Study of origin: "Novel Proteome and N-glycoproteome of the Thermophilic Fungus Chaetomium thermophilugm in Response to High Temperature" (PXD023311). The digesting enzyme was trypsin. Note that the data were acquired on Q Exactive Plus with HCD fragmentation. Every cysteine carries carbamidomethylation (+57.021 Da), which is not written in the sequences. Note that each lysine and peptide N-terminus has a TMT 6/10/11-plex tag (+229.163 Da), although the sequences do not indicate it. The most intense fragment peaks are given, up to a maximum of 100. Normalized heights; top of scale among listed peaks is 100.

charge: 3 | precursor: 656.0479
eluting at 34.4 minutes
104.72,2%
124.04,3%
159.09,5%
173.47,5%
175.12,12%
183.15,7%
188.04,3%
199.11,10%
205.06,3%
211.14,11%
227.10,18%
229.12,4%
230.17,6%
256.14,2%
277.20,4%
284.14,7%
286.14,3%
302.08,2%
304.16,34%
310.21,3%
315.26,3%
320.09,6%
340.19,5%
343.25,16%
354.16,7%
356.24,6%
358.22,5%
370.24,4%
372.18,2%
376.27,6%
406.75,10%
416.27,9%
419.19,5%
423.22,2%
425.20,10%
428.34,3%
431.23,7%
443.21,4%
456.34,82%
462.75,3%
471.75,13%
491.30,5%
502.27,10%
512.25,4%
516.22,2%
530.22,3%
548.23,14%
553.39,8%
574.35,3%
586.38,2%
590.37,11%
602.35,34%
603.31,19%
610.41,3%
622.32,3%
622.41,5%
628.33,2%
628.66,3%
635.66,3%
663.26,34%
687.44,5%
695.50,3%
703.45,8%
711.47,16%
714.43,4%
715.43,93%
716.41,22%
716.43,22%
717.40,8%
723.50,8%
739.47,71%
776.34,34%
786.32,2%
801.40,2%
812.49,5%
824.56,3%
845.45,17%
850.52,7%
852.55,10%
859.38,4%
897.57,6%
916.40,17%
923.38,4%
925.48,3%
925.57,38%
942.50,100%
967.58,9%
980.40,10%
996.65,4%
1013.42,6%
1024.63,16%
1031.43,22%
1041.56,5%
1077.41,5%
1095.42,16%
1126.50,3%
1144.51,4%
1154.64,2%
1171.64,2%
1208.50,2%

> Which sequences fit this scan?
1. SVWLPLVPELTAANAR (0.99)

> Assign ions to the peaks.
immonium W = 159.09, y1 = 175.12, cleaved tag = 230.17, PLV internal = 310.21, PEL internal = 340.19, b2 = 416.27, y8++ = 423.22, y4 = 431.23, y9-H2O++ = 462.75, y9++ = 471.75, y5 = 502.27, a3 = 574.35, b3 = 602.35, a4 = 687.44, b4 = 715.43, b5 = 812.49, y8 = 845.45, a6 = 897.57, y9-NH3 = 925.48, b6 = 925.57, y9 = 942.50, a7 = 996.65, b7 = 1024.63, y10 = 1041.56, y11 = 1154.64

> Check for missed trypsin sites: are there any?
No missed cleavages.

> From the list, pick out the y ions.
y1, y4, y5, y8, y9, y10 and y11.

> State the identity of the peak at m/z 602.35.
The annotation at m/z 602.35 is b3, which stands for the first 3 residues (SVW), charge 1+.